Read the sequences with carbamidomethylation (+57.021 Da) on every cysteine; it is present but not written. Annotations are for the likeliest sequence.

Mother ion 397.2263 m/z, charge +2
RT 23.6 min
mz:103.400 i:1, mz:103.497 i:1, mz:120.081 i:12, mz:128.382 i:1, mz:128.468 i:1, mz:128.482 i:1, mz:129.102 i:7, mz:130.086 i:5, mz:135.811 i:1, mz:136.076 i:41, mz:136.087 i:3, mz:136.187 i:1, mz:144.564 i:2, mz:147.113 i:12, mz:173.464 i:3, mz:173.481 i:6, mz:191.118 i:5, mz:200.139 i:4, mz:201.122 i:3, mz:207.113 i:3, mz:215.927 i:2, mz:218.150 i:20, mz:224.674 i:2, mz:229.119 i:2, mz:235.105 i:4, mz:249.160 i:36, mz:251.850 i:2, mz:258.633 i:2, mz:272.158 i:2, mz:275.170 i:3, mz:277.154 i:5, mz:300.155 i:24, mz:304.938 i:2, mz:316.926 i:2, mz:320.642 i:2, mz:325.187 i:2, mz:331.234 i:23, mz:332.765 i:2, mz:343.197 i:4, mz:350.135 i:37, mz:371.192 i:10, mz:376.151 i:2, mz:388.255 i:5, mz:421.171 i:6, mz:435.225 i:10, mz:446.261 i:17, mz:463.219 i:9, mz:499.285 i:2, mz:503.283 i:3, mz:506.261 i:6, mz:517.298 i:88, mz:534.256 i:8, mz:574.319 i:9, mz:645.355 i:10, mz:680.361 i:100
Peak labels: 147.113 [y(1) +K], 218.150 [y(2) +A], 331.234 [y(3) +L], 446.261 [y(4) +D], 517.298 [y(5) +A], 680.361 [y(6) +Y], 277.154 [b(2) +IY], 463.219 [b(4) +AD], 129.102 [y(1)-H2O], 130.086 [y(1)-NH3], 200.139 [y(2)-H2O], 201.122 [y(2)-NH3], 499.285 [y(5)-H2O], 249.160 [a(2)], 435.225 [a(4)], 207.113 [int YA-CO], 229.119 [int DL], 235.105 [int YA], 300.155 [int ADL], 350.135 [int YAD], 371.192 [int ADLA], 136.076 [Y immonium]
Putative peptide: IYADLAK, high, 99%
Mods: none
Elemental formula: C37H60N8O11
Bond coverage: 6 of 6
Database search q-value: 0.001
Neutral mass: 792.438 Da
Order taken from the database: none

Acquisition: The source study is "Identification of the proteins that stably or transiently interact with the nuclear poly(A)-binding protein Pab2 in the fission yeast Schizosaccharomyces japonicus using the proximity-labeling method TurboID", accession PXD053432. Derived from Schizosaccharomyces japonicus. Experimental condition: material: vegetative cells; genotype: parental strain (untagged); treatment: no bait (parental control); extract: streptavidin enrichment of biotinylated proteins. The peptides come from proteins digested with trypsin. How were the spectra acquired? On Orbitrap Fusion, using HCD.